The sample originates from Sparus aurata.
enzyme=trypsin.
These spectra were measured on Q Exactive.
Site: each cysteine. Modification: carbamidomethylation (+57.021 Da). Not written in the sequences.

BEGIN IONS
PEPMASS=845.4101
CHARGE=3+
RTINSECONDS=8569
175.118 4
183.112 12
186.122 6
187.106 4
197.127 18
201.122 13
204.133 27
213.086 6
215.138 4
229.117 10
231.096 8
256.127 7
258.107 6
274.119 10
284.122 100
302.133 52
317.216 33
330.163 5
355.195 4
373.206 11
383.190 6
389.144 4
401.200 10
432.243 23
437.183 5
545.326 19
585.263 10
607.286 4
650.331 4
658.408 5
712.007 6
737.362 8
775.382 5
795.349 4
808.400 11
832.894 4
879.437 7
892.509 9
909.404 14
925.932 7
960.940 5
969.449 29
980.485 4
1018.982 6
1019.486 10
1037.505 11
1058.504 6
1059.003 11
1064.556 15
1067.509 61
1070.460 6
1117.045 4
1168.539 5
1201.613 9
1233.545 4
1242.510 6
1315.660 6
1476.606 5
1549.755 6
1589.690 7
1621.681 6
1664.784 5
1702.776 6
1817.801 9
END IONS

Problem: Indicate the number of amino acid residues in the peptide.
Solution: Residues: 23.

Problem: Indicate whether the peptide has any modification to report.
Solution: No reportable modification.

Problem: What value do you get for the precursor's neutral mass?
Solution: 2533.208 Da, the result of (m/z minus 1.00728) times 3.

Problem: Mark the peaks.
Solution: y2 = 204.133; y3 = 317.216; y4 = 432.243; y5 = 545.326; y6 = 658.408; y8 = 892.509; y10 = 1064.556; y11 = 1201.613; y12 = 1315.660; y14 = 1549.755; y14++ = 775.382; y15 = 1664.784; y15++ = 832.894; y16++ = 925.932; y17++ = 969.449; y18++ = 1018.982; y19++ = 1067.509; y20++ = 1117.045; b3 = 302.133; b4 = 401.200; y2-H2O = 186.122; y2-NH3 = 187.106; y17-NH3++ = 960.940; y19-H2O++ = 1058.504; y19-NH3++ = 1059.003; b3-H2O = 284.122; b4-H2O = 383.190; a4 = 373.206; VP internal = 197.127; EV-CO internal = 201.122; TE-H2O internal = 213.086; EV internal = 229.117; TE internal = 231.096; TEV internal = 330.163; SWD internal = 389.144; PVSWD internal = 585.263; y18++ isotope = 1019.486

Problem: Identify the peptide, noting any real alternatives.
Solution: ATEVPVSWDSFNHGDSFILDLGK, 0.99
Likely interfering peptide: LCYVALDFEQEMGTAASSSSLEK (3+), giving b2 = 274.119; b3 = 437.183; b5 = 607.286; y6 = 650.331; y7 = 737.362; y8 = 808.400; y9 = 879.437; y10 = 980.485; y11 = 1037.505; y12 = 1168.539